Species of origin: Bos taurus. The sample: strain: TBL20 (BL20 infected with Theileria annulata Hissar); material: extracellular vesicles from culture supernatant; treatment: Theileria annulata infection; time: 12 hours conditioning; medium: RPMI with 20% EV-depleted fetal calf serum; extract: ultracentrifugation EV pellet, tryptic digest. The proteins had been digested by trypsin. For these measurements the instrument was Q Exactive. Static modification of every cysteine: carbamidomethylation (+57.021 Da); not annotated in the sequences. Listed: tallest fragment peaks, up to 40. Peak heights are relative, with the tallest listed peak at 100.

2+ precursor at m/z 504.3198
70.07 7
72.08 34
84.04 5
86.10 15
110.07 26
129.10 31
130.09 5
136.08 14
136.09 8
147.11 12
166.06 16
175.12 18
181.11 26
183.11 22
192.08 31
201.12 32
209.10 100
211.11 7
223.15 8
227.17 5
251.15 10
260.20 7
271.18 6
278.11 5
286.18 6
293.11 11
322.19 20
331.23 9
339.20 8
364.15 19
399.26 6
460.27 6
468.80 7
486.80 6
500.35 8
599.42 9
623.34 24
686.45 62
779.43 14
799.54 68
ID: AHLSVVLLR
Match probability: 0.99
Mass error: -3.7 ppm
Explained intensity: 67%
Bond coverage: 6 of 8
Order not fixed by the main ion series: V6-L8
Marked peaks: 209.10 b2, 799.54 y7, 686.45 y6, 72.08 imm V, 201.12 internal LS, 181.11 a2, 110.07 imm H, 183.11 internal LS-18, 322.19 b3, 175.12 y1, 86.10 imm L/I, 251.15 internal HL, 599.42 y5, 500.35 y4, 223.15 internal HL-28, 468.80 y8(2+), 286.18 internal SVV, 399.26 internal LSVV, 271.18 y2-17, 227.17 internal LL